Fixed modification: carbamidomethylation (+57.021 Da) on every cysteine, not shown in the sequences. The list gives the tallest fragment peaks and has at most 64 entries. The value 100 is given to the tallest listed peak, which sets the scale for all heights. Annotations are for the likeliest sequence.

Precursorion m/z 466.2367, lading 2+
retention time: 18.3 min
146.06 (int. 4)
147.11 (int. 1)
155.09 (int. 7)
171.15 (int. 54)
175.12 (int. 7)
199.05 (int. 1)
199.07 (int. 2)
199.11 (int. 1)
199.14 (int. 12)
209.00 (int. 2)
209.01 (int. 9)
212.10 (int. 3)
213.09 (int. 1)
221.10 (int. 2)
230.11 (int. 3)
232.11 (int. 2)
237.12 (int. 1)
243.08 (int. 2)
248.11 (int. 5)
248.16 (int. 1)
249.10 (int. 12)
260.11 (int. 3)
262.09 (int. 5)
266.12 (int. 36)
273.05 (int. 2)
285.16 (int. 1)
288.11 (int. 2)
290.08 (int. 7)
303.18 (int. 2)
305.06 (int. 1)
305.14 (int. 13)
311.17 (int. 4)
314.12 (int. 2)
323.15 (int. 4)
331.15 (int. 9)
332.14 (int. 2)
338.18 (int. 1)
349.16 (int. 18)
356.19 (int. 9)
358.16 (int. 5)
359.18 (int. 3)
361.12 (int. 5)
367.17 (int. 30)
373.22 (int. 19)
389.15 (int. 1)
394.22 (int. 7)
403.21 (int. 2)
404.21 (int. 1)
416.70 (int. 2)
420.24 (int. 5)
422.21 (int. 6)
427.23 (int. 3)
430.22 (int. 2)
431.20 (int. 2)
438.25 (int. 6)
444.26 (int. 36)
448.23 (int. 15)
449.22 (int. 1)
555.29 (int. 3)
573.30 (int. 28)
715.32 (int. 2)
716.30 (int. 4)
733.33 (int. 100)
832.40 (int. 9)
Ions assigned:
y1 175.12
y3 373.22
y4 444.26
y5 573.30
y6 733.33
y6++ 367.17
y7 832.40
y7++ 416.70
b2 199.14
b3 359.18
y3-NH3 356.19
y4-NH3 427.23
y5-H2O 555.29
y6-H2O 715.32
y6-NH3 716.30
y6-H2O++ 358.16
a2 171.15
internal-PT 199.11
internal-VC-CO 232.11
internal-VC 260.11
internal-CE-CO 262.09
internal-CE 290.08
internal-CEA 361.12
internal-VCE 389.15
Leading candidate: VVCEAPTR (99%)
Modifications: only the fixed ones
Calculated monoisotopic mass: 930.4593 Da
Precursor mass error: -0.5 ppm
Bonds covered: 6 of 7
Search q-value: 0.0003
Source protein: SLIT and NTRK-like protein 1 (Slitrk1, Q810C1)
Position in protein: 239-246

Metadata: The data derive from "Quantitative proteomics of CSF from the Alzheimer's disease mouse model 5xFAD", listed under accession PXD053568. This one is from Mus musculus. Digestion enzyme: trypsin. The measurements used Q Exactive HF as the mass spectrometer and HCD for fragmentation.